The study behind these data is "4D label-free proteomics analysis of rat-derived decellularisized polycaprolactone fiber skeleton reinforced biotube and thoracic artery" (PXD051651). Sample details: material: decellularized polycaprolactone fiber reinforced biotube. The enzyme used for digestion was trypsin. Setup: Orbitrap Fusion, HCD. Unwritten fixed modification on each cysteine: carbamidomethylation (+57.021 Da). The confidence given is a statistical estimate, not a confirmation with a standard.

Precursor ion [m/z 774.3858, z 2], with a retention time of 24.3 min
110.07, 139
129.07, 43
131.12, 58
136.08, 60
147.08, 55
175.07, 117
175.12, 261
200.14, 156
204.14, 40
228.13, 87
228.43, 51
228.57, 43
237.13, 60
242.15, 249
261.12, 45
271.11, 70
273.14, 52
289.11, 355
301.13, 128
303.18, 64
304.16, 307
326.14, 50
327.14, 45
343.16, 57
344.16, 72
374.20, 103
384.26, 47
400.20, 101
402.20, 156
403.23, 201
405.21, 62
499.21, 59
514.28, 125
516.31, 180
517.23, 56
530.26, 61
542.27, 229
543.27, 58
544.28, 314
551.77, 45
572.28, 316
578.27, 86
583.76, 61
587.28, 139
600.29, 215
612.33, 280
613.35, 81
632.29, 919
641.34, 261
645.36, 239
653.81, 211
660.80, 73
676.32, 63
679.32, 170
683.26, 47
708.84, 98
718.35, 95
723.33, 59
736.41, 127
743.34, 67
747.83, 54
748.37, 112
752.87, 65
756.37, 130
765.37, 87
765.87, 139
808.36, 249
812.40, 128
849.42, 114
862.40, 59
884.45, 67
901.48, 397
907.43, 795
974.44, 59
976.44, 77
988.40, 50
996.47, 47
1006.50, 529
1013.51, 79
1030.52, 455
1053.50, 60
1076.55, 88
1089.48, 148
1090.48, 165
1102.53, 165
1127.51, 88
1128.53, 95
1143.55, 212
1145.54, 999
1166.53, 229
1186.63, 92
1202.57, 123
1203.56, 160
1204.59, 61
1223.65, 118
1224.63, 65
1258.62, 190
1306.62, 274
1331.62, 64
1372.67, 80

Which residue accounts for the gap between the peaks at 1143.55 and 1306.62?
Subtraction gives 163.07, which matches the residue mass of tyrosine (Y) (163.06).

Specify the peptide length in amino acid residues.
It has 14 residues.

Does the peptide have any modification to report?
No, there is none to report.

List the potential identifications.
IQYHVVETGSMGAR
Certainty: confident
Other candidates: none close

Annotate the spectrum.
907.43 y9; 1006.50 y10; 572.28 y11^2+; 1306.62 y12; 175.12 y1; 641.34 b5; 808.36 y8; 242.15 b2; 542.27 b4; 1143.55 y11; 653.81 y12^2+; 679.32 y7; 110.07 H immonium; 765.87 p-17^2+; 514.28 a4; 400.20 internal YHV; 708.84 y13-18^2+; 578.27 y6; 613.35 a5; 303.18 y3; 405.21 b3; 136.08 Y immonium
Another precursor seems to contribute: NTQINNSWGPEER/2 at m/z 772.86, with 304.16 y2; 344.16 b3; 530.26 y4; 587.28 y5; 974.44 y8